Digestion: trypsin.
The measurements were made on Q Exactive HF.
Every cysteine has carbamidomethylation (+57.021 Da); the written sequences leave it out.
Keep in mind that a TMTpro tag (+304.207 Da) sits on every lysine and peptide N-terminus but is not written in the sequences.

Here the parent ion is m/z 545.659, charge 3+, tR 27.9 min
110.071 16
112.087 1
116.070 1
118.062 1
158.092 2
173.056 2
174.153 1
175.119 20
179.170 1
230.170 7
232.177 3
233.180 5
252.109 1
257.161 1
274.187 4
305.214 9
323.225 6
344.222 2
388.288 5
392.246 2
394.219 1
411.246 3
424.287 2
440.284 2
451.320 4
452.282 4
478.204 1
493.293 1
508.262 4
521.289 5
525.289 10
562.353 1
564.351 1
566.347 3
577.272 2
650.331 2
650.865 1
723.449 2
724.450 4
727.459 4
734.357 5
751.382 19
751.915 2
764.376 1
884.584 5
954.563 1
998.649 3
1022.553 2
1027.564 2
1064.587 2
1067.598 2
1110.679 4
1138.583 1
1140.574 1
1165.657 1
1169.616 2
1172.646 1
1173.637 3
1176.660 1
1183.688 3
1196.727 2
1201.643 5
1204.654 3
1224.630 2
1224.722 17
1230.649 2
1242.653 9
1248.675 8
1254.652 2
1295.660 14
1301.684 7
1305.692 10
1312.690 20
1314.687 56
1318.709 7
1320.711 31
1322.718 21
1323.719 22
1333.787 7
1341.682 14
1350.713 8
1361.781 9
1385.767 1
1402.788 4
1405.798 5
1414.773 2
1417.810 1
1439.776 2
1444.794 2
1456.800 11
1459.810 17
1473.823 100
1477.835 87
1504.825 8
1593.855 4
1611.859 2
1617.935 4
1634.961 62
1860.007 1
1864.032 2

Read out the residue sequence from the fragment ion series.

The precursor at m/z 545.659 with charge 3+ has a neutral mass of 1633.955 Da.

The y ladder begins at 19.018 (water plus a proton) and is read from the C-terminus:
y1 175.119: +156.101 = R
y2 274.187: +99.068 = V
y3 411.246: +137.059 = H
y4 525.289: +114.043 = N
y6 751.382: +226.093 = a gap consistent with E + P
y7 1183.688: +432.306 = K(+304.21)
Intact peptide (MH+) less the final y ion: 451.27 = F with the terminal +304.21

b series | from N-terminus | start H+ (1.007):
b1 452.282: +451.275 = F with the terminal +304.21
b2 884.584: +432.302 = K(+304.21)
b4 1110.679: +226.095 = a gap consistent with E + P
b5 1224.722: +114.043 = N
b6 1361.781: +137.059 = H
What is left from the last b ion to MH+ less water: 255.17 = a gap consistent with R + V

Sequence with mass gaps: FK[226.095]NHVR.

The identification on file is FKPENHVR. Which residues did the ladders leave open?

PE weighs 226.095, for the gap of 226.095.
Its calculated mass is 1633.955 Da, and the precursor gives 1633.955.

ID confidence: firm
Assignments: 110.07 = imm H, 112.09 = imm R-NH3, 158.09 = y1-NH3, 175.12 = y1, 257.16 = y2-NH3, 274.19 = y2, 305.21 = cleaved tag, 394.22 = y3-NH3, 411.25 = y3, 424.29 = a1, 452.28 = b1, 508.26 = y4-NH3, 525.29 = y4, 734.36 = y6-NH3, 751.38 = y6, 884.58 = b2, 1110.68 = b4, 1183.69 = y7, 1196.73 = a5, 1224.72 = b5, 1333.79 = a6, 1361.78 = b6, 1634.96 = prec